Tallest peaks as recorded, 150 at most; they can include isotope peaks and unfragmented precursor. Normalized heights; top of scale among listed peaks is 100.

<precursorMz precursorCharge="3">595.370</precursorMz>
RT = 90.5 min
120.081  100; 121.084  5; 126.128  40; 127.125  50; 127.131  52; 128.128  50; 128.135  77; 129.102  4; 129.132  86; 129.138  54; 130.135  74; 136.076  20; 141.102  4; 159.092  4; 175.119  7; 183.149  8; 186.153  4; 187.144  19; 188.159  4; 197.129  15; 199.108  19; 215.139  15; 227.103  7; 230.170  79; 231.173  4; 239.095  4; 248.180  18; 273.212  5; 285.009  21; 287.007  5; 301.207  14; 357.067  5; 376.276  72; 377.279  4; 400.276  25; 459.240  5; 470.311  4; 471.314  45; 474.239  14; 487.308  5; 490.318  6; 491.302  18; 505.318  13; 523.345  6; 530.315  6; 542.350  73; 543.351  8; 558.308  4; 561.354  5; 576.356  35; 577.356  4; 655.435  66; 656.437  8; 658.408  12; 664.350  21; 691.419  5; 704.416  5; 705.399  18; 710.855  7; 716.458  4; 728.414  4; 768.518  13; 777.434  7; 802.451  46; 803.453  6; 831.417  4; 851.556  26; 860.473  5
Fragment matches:
126.128 tag reporter
127.125 tag reporter
127.131 tag reporter
128.128 tag reporter
128.135 tag reporter
129.132 tag reporter
129.138 tag reporter
130.135 tag reporter
187.144 int LT-CO
197.129 int LT-H2O
199.108 int PE-CO
215.139 int LT
227.103 int PE
230.170 whole tag
231.173 whole tag isotope
273.212 a1
301.207 b1
376.276 y1
377.279 y1 isotope
400.276 b2
471.314 b3
487.308 y2-H2O
505.318 y2
542.350 b4
543.351 b4 isotope
576.356 y3
577.356 y3 isotope
655.435 b5
656.437 b5 isotope
705.399 y4
768.518 b6
802.451 y5
803.453 y5 isotope
851.556 b7-H2O
Match: [TMT6plex]-AVAALLTIPEAEK[TMT6plex] (0.99)
Calculated monoisotopic mass: 1783.0861 Da; Intensity explained: 76%; Cleavages seen: 11 of 12; Protein: Cullin-associated NEDD8-dissociated protein 1 (Cand1, Q6ZQ38); Position in protein: 1179-1191; Measured neutral mass: 1783.088 Da

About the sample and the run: Origin (species): Mus musculus. Conditions of this sample: material: liver. The proteins underwent trypsin digestion. Analysis was carried out on Q Exactive HF.